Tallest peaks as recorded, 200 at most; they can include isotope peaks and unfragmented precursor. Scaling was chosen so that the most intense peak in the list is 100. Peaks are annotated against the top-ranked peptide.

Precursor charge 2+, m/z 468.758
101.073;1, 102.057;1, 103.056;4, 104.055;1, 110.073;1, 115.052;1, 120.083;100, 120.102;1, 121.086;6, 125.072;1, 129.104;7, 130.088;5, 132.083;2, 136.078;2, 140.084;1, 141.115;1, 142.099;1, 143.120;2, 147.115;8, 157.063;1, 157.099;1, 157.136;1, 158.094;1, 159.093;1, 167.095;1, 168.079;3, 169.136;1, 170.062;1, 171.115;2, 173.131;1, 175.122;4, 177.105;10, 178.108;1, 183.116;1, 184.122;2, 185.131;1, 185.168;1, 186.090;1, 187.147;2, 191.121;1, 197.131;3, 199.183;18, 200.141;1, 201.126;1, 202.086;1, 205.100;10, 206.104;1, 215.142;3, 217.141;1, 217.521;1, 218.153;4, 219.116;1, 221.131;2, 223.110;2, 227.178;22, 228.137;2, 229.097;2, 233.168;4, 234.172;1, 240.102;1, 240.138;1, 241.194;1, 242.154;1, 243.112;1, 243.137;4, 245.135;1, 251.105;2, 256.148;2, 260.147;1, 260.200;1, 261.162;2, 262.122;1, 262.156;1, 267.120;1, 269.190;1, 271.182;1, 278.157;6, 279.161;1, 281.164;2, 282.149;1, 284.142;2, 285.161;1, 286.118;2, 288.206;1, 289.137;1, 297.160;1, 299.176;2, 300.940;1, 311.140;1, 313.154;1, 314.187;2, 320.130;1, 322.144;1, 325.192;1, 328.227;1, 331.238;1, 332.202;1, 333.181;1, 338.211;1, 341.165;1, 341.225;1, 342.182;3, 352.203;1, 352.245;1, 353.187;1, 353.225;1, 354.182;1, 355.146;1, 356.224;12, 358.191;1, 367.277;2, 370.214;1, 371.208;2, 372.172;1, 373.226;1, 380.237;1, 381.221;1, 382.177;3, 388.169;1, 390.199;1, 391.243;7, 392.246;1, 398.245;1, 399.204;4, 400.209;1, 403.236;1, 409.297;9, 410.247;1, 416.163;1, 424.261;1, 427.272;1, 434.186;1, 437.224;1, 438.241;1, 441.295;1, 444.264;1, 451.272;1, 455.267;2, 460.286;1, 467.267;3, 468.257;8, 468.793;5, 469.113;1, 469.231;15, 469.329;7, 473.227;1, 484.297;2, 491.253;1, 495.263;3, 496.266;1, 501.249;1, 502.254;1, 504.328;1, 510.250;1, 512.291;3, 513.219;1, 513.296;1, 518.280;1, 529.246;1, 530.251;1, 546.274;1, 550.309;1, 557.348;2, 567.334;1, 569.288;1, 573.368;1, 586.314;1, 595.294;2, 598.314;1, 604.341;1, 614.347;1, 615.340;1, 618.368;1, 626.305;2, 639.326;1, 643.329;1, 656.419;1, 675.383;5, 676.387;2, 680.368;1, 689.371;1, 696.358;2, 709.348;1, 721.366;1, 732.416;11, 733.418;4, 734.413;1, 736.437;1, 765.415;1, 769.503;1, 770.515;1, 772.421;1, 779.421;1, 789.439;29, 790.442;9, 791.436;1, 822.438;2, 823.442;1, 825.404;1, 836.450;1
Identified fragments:
  147.115 y1
  278.157 y2
  391.243 y3
  504.328 y4
  618.368 y5
  732.416 y7
  789.439 y8
  205.100 b2
  262.122 b3
  546.274 b6
  129.104 y1-H2O
  130.088 y1-NH3
  260.147 y2-H2O
  416.163 b5-NH3
  529.246 b6-NH3
  177.105 a2
  518.280 a6
  115.052 int GG
  199.183 int IL-CO
  200.141 int NI-CO
  217.141 int LM-CO
  227.178 int IL
  228.137 int NI
  229.097 int GGN
  245.135 int LM
  285.161 int GNI
  286.118 int GGGN
  341.225 int NIL
  342.182 int GGNI
  398.245 int GNIL
  104.055 Imm-M
  120.083 Imm-F
  121.086 Imm-F iso1
  178.108 a2 iso1
  206.104 b2 iso1
  279.161 y2 iso1
  392.246 y3 iso1
  530.251 b6-NH3 iso1
  733.418 y7 iso1
  790.442 y8 iso1
Hits:
  FGGGNILMK [0.99]
Modifications: none; Chemical formula: C42H69N11O11S; Share of listed intensity explained: 54%; Backbone bonds with an ion: 8 of 8; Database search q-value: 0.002; Observed mass: 935.501 Da

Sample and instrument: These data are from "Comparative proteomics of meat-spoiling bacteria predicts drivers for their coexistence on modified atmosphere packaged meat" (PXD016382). Peptides were produced with trypsin as the protease. Spectra were acquired by HCD fragmentation; the instrument was Q Exactive HF-X.